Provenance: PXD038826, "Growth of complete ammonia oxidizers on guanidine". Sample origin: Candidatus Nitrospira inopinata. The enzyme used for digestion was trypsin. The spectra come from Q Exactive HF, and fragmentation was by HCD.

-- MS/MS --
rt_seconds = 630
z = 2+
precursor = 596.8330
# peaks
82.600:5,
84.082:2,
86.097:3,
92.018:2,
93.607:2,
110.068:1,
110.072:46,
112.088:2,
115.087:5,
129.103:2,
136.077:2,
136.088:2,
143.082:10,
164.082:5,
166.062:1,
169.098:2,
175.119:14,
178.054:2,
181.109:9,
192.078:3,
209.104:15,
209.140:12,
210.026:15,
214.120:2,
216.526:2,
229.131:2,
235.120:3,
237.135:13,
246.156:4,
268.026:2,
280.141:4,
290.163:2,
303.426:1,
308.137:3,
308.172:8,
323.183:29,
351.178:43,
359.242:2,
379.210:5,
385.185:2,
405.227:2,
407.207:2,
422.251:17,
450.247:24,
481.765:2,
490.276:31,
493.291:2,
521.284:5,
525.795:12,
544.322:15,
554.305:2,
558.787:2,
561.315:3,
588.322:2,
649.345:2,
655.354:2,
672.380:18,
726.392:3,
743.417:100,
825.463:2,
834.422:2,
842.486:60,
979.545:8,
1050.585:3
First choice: AAAHVAQGQIAR [very high, 99%]
Elemental formula: C50H85N19O15; Error: +3.5 ppm; Matched intensity: 89%; Cleavages seen: 10 of 11; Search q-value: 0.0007; Taxon: Candidatus Nitrospira; Observed mass: 1191.651 Da; Residues whose order the peaks leave open: G8-Q9
Annotation: y1 at 175.119, y2 at 246.156, y3 at 359.242, y5 at 544.322, y6 at 672.380, y7 at 743.417, y8 at 842.486, y9 at 979.545, y9^2 at 490.276, y10 at 1050.585, y10^2 at 525.795, y11^2 at 561.315, b2 at 143.082, b3 at 214.120, b4 at 351.178, b5 at 450.247, b6 at 521.284, b7 at 649.345, b9 at 834.422, y2-17 at 229.131, y6-17 at 655.354, y7-17 at 726.392, y8-17 at 825.463, y9-17^2 at 481.765, a2 at 115.087, a4 at 323.183, a5 at 422.251, a6 at 493.291, precursor-17^2 at 588.322, int. AH-28 at 181.109, int. AH at 209.104, int. HV-28 at 209.140, int. HV at 237.135, int. AAH at 280.141, int. AHV at 308.172, int. AAHV at 379.210, int. AQGQ at 385.185, immonium L/I at 86.097, immonium H at 110.072, immonium R-17 at 112.088